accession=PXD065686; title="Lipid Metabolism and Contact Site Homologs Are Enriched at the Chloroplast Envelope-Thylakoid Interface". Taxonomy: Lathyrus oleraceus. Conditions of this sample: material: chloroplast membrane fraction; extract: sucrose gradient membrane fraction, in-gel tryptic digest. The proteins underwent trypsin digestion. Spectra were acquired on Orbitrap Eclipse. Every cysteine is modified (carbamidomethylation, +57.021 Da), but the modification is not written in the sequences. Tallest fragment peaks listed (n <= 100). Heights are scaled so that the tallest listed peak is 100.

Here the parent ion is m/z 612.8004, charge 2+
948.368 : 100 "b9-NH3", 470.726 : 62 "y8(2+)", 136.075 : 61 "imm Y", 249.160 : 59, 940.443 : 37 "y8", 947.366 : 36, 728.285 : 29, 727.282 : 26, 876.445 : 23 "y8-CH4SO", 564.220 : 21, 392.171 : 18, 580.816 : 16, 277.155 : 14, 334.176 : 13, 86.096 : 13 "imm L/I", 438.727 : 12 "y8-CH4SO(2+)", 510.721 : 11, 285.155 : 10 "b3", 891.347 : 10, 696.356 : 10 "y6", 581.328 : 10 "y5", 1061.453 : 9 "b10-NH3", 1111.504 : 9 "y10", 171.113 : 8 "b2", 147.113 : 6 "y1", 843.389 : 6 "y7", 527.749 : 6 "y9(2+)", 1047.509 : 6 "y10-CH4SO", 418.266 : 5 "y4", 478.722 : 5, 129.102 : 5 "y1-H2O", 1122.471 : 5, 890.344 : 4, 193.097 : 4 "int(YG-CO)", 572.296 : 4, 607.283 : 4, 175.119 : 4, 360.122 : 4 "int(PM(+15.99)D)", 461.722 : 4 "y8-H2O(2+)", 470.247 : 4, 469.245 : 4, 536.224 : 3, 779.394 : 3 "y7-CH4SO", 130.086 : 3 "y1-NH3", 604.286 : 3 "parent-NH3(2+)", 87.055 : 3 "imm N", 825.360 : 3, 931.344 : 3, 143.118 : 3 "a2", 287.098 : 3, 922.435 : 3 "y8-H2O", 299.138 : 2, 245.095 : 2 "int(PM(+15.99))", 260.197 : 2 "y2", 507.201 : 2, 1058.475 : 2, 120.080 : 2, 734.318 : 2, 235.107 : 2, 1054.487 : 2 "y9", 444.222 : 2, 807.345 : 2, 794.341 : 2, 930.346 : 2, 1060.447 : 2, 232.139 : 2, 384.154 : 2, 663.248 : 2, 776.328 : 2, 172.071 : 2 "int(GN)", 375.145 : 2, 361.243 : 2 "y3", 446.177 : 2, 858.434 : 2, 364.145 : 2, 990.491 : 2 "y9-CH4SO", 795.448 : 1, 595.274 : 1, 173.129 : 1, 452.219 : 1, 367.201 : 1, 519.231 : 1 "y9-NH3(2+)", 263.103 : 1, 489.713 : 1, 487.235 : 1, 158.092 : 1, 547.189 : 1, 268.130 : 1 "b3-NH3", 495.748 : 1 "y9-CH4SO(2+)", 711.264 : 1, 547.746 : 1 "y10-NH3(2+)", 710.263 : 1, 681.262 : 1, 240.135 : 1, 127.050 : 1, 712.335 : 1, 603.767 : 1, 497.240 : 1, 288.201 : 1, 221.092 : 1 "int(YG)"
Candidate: IGNPM(+15.99)DYGTLK [99%]
Mods: oxidation on M5; Calculated monoisotopic mass: 1223.5856 Da; Mass error: +0.5 ppm; Intensity explained: 55%; Bonds covered: 10 of 10; From protein: RCK N-terminal domain-containing protein (KIW84_063574, A0A9D4W978); Position in protein: 650-660; Residues the ladder does not order: none